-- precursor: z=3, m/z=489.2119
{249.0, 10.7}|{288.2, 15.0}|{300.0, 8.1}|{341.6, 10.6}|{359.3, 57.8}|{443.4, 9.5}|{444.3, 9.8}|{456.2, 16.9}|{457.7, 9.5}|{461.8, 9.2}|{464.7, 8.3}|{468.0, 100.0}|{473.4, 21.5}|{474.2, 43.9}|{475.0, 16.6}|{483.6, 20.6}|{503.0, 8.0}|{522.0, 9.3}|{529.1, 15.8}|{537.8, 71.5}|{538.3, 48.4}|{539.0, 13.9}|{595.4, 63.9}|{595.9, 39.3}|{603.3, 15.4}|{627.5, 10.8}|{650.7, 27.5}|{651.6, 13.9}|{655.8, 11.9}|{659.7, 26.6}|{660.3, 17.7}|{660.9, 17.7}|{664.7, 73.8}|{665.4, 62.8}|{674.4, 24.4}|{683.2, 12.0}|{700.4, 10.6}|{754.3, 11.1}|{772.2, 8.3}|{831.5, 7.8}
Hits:
  M(ox)EDERDAEDAIR: very high, 99%
Monoisotopic mass: 1464.6151 Da | Precursor mass error: -0.8 ppm | Matched intensity: 40% | Bonds covered: 9 of 11 | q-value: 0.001 | Measured neutral mass: 1464.614 Da | Residues whose order the peaks leave open: R5-D6, I11-R12
Explained peaks:
| m/z | ion |
|---|---|
| 537.8 | y(9)^2 |
| 595.4 | y(10)^2 |
| 359.3 | y(3) |
| 474.2 | y(4) |
| 659.7 | y(11)^2 |
| 674.4 | y(6) |
| 473.4 | y(8)^2 |
| 483.6 | parent-H2O^3 |
| 475.0 | y(4) M+1 |
| 603.3 | y(5) |
| 288.2 | y(2) |
| 249.0 | a(2) |
| 503.0 | b(4)-H2O |

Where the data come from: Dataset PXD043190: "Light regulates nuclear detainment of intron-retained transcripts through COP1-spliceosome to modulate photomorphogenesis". The sample derives from Arabidopsis thaliana. The sample: genotype: DCS5 overexpression (YFP tag); treatment: immunoprecipitation bait DCS5 (YFP tag). Protein digestion was performed with trypsin. The instrument was Orbitrap Fusion, and the fragmentation method was HCD. Fragments were measured at unit resolution, so match them within 0.5 m/z.